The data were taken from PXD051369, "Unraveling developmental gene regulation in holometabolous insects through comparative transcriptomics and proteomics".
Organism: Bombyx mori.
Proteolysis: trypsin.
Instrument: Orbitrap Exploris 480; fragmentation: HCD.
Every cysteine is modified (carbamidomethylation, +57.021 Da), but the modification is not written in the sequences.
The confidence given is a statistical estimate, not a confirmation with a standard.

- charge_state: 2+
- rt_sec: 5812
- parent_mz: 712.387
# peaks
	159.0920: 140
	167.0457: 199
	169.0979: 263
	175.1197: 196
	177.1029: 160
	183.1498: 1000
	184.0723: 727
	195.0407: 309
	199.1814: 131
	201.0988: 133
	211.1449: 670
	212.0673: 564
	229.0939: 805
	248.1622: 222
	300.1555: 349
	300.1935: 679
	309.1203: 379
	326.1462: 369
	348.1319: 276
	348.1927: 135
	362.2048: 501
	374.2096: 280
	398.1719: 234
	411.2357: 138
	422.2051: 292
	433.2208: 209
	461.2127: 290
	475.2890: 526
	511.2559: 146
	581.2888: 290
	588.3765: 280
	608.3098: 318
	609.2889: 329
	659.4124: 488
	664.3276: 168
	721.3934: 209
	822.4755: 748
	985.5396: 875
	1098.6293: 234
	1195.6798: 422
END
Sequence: NNPLYYAILNTK
Confidence: high
Modifications: none; Matched intensity: 67%; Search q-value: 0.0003; Source protein: Uncharacterized protein (A0A8R1WMT9); Species: Bombyx mori
Ions assigned:
183.1498 int. PL-CO
201.0988 a2
211.1449 int. PL
212.0673 b2-NH3
229.0939 b2
248.1622 y2
309.1203 b3-NH3
326.1462 b3
348.1927 int. YAI
362.2048 y3
374.2096 int. PLY
398.1719 int. YYA
422.2051 b4-NH3
475.2890 y4
511.2559 int. LYYA
588.3765 y5
608.3098 int. PLYYA
659.4124 y6
721.3934 int. PLYYAI
822.4755 y7
985.5396 y8
1098.6293 y9
1195.6798 y10